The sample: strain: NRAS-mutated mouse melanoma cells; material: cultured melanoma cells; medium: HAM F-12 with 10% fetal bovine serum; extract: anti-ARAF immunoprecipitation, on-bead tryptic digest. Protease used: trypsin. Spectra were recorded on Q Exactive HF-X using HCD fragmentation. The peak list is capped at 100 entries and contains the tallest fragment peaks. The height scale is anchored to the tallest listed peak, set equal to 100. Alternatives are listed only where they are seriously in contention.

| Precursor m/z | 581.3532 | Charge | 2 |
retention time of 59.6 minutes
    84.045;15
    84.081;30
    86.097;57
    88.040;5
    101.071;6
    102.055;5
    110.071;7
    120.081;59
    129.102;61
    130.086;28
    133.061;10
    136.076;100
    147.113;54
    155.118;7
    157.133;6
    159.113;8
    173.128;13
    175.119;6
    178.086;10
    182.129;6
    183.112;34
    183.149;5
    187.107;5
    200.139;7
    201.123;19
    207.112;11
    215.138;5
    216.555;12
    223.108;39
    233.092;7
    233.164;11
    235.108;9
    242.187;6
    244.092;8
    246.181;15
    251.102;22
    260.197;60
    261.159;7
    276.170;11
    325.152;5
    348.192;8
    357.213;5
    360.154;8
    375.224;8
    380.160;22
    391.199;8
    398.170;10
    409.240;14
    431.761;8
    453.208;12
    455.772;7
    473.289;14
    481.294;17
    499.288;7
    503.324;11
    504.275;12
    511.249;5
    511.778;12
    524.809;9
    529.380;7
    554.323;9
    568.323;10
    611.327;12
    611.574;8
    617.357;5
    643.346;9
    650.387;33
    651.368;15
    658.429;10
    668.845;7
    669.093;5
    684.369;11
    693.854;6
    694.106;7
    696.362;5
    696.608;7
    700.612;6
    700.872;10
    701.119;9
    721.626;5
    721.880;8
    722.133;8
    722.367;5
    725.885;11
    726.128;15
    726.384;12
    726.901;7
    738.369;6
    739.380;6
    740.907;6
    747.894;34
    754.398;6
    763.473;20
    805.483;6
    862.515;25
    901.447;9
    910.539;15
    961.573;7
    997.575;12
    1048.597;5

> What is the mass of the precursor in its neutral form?
Neutral mass: 1160.692 Da; formula: (m/z − 1.00728) × 2.

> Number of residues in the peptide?
Its length is 10 residues.

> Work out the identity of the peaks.
147.113 = y1 +K, 529.380 = y4 +LLR, 658.429 = y5 +E, 805.483 = y6 +F, 862.515 = y7 +G, 431.761 = y7^2, 961.573 = y8 +V, 481.294 = y8^2, 1048.597 = y9 +S, 524.809 = y9^2, 201.123 = b2 +LS, 357.213 = b4 +VG, 504.275 = b5 +F, 129.102 = y1-18, 130.086 = y1-17, 183.112 = b2-18, 997.575 = b9-18, 499.288 = b9-18^2, 173.128 = a2, 391.199 = SVGF internal, 84.045 = imm. E-18, 84.081 = imm. K-17, 86.097 = imm. L/I, 102.055 = imm. E, 120.081 = imm. F

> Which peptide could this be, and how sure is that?
LSVGFELLRK
Assignment confidence: very high
Another precursor seems to contribute: YSFLFKDLK, 2+, precursor 580.82. Ions: 251.102 = b2, 260.197 = y2, 375.224 = y3, 398.170 = b3, 650.387 = y5, 763.473 = y6, 901.447 = b7, 910.539 = y7